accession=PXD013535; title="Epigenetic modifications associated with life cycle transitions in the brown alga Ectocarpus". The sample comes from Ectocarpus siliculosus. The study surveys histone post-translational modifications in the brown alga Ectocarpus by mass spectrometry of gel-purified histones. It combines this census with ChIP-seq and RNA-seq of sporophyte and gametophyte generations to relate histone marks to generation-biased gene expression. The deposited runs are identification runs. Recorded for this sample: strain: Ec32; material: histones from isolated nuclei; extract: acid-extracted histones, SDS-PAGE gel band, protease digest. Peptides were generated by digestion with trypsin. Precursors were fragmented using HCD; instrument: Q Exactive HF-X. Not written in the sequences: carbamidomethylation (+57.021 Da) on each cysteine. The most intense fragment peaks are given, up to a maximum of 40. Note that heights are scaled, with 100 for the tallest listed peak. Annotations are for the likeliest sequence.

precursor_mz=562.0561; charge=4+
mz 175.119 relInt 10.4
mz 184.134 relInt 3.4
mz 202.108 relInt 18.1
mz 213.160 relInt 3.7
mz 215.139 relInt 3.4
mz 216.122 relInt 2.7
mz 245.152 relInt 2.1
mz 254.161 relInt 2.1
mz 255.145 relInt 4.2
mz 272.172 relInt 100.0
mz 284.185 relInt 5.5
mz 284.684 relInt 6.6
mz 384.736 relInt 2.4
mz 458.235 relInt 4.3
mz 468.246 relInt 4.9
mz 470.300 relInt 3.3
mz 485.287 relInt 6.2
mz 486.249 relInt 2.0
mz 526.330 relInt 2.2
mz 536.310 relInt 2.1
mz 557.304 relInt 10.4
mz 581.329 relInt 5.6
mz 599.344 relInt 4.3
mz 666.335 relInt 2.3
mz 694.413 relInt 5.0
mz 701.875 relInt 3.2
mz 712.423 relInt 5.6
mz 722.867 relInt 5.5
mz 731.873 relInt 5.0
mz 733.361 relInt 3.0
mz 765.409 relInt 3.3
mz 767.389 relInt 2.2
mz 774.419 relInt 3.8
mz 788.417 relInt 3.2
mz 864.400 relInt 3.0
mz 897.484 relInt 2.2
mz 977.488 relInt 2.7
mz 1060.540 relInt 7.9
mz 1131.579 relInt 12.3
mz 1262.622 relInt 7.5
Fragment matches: 175.119 [y_1]; 213.160 [LV internal]; 215.139 [a_2]; 254.161 [y_2-H2O]; 255.145 [y_2-NH3]; 272.172 [y_2]; 458.235 [y_4]; 468.246 [y_12 3+]; 470.300 [IKDL internal]; 486.249 [b_4]; 557.304 [y_5]; 581.329 [b_5-H2O]; 599.344 [b_5]; 666.335 [b_11-NH3 2+]; 694.413 [b_6-H2O]; 701.875 [y_12 2+]; 712.423 [b_6]; 722.867 [b_12-H2O 2+]; 731.873 [b_12 2+]; 767.389 [y_13 2+]; 788.417 [b_13 2+]; 897.484 [b_8-NH3]; 1060.540 [b_9-NH3]
Likeliest peptide: EIKDLLMAYDRNLLVADPR
P(correct): 0.99
Mods: none
Elemental formula: C99H165N27O30S
Calculated mass: 2244.1936 Da
Mass error: +0.7 ppm
Protein match: 40S ribosomal protein S16 (Esi_0188_0002, D7FPA4)
Residues: 107-125
Taxon: Ectocarpus siliculosus
Neutral mass: 2244.195 Da
Order not fixed by the main ion series: E1-D4, A8-N12, A16-D17